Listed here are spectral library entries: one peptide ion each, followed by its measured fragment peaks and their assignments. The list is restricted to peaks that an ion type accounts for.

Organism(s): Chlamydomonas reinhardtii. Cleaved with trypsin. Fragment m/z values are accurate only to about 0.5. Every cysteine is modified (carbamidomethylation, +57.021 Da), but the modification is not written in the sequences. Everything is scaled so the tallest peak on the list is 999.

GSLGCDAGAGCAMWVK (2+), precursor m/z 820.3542
(432.3, 229) y3;
(692.0, 372) y13(2+);
(740.2, 221) y14-NH3(2+);
(748.3, 468) y14(2+);
(771.3, 352) b9-H2O;
(794.4, 480) y6;
(811.0, 943) p-H2O(2+);
(851.4, 999) y7;
(922.3, 264) y8;
(979.4, 926) y9;
(980.4, 485) y9 iso1;
(1050.5, 460) y10;
(1165.5, 423) y11
P(correct): 99%